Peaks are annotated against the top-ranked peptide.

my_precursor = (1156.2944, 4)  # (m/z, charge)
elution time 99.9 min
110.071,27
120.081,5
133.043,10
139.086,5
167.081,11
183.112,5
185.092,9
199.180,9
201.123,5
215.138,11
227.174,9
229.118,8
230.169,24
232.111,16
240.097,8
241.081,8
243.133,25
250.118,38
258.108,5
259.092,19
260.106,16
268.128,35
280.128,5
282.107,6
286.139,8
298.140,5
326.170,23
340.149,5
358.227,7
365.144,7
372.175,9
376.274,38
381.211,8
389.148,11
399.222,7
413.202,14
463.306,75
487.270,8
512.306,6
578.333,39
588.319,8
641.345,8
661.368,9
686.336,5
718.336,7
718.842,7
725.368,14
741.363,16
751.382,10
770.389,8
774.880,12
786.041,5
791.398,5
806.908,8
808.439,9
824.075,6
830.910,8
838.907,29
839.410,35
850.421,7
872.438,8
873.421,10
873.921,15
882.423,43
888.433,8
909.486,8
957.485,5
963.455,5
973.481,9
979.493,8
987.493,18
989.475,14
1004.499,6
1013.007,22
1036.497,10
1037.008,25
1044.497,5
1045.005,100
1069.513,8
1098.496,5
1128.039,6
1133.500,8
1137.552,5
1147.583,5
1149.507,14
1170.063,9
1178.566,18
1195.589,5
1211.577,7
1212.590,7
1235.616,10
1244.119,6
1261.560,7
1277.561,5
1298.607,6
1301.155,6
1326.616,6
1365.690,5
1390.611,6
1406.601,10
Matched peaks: 376.274 (y1 +K(tmt)), 463.306 (y2 +S), 578.333 (y3 +D), 741.363 (y4 +M(diox)), 888.433 (y5 +F), 989.475 (y6 +T), 1149.507 (y7 +C(cam)), 1277.561 (y8 +Q), 1406.601 (y9 +E), 358.227 (b1 +(tmt)-Q), 487.270 (b2 +E), 588.319 (b3 +T), 751.382 (b4 +Y), 1098.496 (b7 +M(ox)EA), 1211.577 (b8 +L), 1298.607 (b9 +S), 718.336 (b10^2 +H), 774.880 (b11^2 +L), 838.907 (b12^2 +Q), 882.423 (b13^2 +S), 987.493 (b15^2 +PL), 1045.005 (b16^2 +D), 1244.119 (b20^2), 963.455 (b6-64), 1147.583 (b8-64), 873.421 (b13-18^2), 1036.497 (b16-17^2), 1128.039 (b18-18^2), 1178.566 (b19-18^2), 167.081 (int(SP-18)), 183.112 (int(LS-18)), 185.092 (int(SP)), 199.180 (int(LL-28)), 201.123 (int(LS)), 215.138 (int(TL)), 227.174 (int(LL)), 229.118 (int(LD)), 232.111 (int(VC(cam)-28)), 240.097 (int(EQ-18)), 241.081 (int(EE-18)), 243.133 (int(LE)), 258.108 (int(EQ)), 259.092 (int(EE)), 260.106 (int(VC(cam))), 268.128 (int(PST-18)), 286.139 (int(PST)), 326.170 (int(PLD)), 372.175 (int(LEE)), 389.148 (int(EVC(cam))), 399.222 (int(PSTL)), 413.202 (int(SPLD)), 512.306 (int(PSTLL)), 641.345 (int(PSTLLE)), 110.071 (immonium H), 120.081 (immonium F), 133.043 (immonium C(cam)), 230.169 (whole tag), 718.842 (b10^2 M+1), 839.410 (b12^2 M+1), 873.921 (b13-18^2 M+1), 1212.590 (b8 M+1)
Proposed peptide: (tmt)-QETYM(ox)EALSHLQSPLDPSTLLEEVC(cam)VEQC(cam)TFM(diox)DSK(tmt) (90%)
Elemental formula: C191[13C]8H315N45[15N]2O70S4; Share of listed intensity explained: 74%; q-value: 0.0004; Precursor neutral mass: 4621.148 Da; Stretches of unproven order: M5-A7, P14-L15, P17-L20, L21-V26

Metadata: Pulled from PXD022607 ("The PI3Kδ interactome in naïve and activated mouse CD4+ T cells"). The sample was prepared from Mus musculus. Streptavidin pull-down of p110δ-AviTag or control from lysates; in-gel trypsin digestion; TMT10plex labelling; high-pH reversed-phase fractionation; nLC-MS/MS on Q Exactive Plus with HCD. Sample conditions: material: CD4+ T cell blasts; extract: streptavidin affinity purification; mixed: p110δ-AviTag vs control pull-down, unstimulated vs TCR-stimulated. The protease used was trypsin. Tandem mass spectra were obtained on Q Exactive Plus by means of HCD fragmentation.